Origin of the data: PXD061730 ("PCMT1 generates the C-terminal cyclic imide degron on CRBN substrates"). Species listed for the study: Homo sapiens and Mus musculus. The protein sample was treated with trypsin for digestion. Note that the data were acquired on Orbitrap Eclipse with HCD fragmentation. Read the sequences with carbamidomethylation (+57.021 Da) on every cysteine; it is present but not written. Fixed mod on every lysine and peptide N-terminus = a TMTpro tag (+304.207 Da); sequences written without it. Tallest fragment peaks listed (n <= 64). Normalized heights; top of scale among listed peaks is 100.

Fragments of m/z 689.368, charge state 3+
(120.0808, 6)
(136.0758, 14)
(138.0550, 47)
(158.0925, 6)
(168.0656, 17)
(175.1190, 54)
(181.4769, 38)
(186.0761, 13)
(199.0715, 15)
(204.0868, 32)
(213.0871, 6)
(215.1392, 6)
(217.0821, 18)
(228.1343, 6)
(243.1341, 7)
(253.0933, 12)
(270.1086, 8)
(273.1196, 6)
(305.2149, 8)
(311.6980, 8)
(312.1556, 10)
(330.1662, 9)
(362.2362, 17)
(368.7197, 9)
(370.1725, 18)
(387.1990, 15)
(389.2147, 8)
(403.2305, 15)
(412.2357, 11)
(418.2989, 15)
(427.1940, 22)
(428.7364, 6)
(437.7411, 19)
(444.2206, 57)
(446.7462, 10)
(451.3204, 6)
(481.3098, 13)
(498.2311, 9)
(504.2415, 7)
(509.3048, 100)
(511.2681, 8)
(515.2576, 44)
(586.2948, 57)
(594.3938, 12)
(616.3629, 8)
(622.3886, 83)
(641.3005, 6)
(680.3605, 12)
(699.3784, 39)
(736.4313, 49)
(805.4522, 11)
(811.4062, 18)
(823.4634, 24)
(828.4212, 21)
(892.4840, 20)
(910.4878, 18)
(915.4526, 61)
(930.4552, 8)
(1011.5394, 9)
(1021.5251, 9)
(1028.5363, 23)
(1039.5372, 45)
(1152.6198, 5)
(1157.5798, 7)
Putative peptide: IM(ox)DYSLLVGIHDVDR
Estimated probability: 90%
Modifications: oxidation on M2 | Elemental formula: C85[13C]7H149N21[15N]2O28S | Cleavages seen: 8 of 14 | Precursor neutral mass: 2065.082 Da | Residues whose order the peaks leave open: M2-D3, Y4-S5, L6-V8, G9-I10, V13-D14
Assigned peaks: [(175.12, "y(1)"), (811.41, "y(7)"), (418.30, "b(1)"), (136.08, "imm. Y"), (680.36, "b(3)"), (930.46, "b(5)"), (389.21, "y(3)"), (616.36, "b(3)-CH4SO"), (305.21, "cleaved tag"), (504.24, "y(4)"), (273.12, "y(2)-NH3"), (641.30, "y(5)"), (158.09, "y(1)-NH3")]
Apparently also in the isolation window: GFLNSSELSELAAGPDR (3+, m/z 689.69): y(3) 387.20, y(4) 444.22, b(2) 509.30, y(5) 515.26, y(6) 586.29, b(3) 622.39, y(7) 699.38, b(4) 736.43, b(5) 823.46, y(8) 828.42, y(9) 915.45, y(10) 1028.54, b(7) 1039.54, b(8) 1152.62, y(11) 1157.58